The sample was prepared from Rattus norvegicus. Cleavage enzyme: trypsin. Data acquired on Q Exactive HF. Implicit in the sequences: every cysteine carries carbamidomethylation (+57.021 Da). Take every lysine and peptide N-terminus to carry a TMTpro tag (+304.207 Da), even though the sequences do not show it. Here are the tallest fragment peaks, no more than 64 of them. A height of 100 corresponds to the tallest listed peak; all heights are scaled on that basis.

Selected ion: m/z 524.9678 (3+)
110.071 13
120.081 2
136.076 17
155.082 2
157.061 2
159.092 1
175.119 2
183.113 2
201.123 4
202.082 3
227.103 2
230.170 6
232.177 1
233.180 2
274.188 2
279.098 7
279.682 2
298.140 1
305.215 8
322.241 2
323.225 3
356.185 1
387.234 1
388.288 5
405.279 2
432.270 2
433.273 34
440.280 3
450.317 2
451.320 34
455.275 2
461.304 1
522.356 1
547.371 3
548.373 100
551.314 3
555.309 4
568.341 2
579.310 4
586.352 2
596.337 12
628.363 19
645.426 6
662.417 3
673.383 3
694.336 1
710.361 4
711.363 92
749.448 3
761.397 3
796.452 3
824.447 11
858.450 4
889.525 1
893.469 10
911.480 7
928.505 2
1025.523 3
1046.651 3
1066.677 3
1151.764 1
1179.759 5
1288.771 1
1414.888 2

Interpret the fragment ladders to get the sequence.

The precursor, m/z 524.9678 with charge state 3+, has neutral mass 1571.882 Da.

With water plus a proton (19.018) as the starting point, the y ladder from the C-terminus reads:
y1 451.320: +432.302 = K(+304.21)
y2 548.373: +97.053 = P
y3 662.417: +114.044 = N
y4 749.448: +87.031 = S
MH+ minus the last y ion: 823.44 = a gap of unknown composition

We read the b series from the N-terminus, starting from a proton (1.007):
b1 433.273: +432.266 = Q with the terminal +304.21
b2 596.337: +163.064 = Y
b3 711.363: +115.026 = D
b4 824.447: +113.084 = L/I
b5 911.480: +87.033 = S
b6 1025.523: +114.043 = N
The whole peptide (MH+ - H2O) lies 529.36 above the last b ion, matching a gap that may be K(+304.21) + P (this step gives no order)

The matched peptide is QYDISNPK, calculated mass 1571.880 Da. These steps cannot tell L from I.

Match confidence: 0.99
Fragment ions: 451.320 = y1, 548.373 = y2, 662.417 = y3, 749.448 = y4, 433.273 = b1, 596.337 = b2, 711.363 = b3, 824.447 = b4, 911.480 = b5, 1025.523 = b6, 579.310 = b2-NH3, 694.336 = b3-NH3, 893.469 = b5-H2O, 405.279 = a1, 568.341 = a2, 796.452 = a4, 183.113 = internal IS-H2O, 201.123 = internal IS, 202.082 = internal SN, 279.098 = internal YD, 136.076 = imm(Y), 305.215 = whole tag